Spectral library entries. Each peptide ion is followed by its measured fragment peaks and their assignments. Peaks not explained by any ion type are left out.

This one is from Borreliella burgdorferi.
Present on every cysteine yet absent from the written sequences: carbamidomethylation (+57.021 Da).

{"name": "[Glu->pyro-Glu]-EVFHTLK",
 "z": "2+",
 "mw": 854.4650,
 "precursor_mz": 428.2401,
 "mz_values": [84.045, 84.081, 86.097, 110.072, 120.081, 129.103, 130.087, 147.113, 183.113, 211.108, 239.115, 249.656, 257.140, 260.198, 285.135, 314.185, 323.191, 352.199, 361.246, 368.173, 386.184, 419.236, 467.242, 480.294, 495.237, 498.305, 568.290, 578.274, 596.285, 627.364, 645.374, 691.359, 709.370],
 "intensity_values": [46, 567, 195, 626, 999, 686, 617, 722, 669, 61, 261, 173, 107, 161, 256, 54, 170, 73, 388, 84, 156, 98, 334, 207, 362, 337, 104, 362, 354, 50, 170, 65, 56],
 "assignment": ["a1", "immonium K-NH3", "immonium L/I", "immonium H", "immonium F", "y1-H2O", "y1-NH3", "y1", "a2", "b2", "b4-H2O++", "y4++", "int FH-CO", "y2", "int FH", "y5-H2O++", "y5++", "int HTL", "y3", "int FHT-H2O", "int FHT", "p-H2O++", "a4", "y4-H2O", "b4", "y4", "a5", "b5-H2O", "b5", "y5-H2O", "y5", "b6-H2O", "b6"]}
Match confidence: high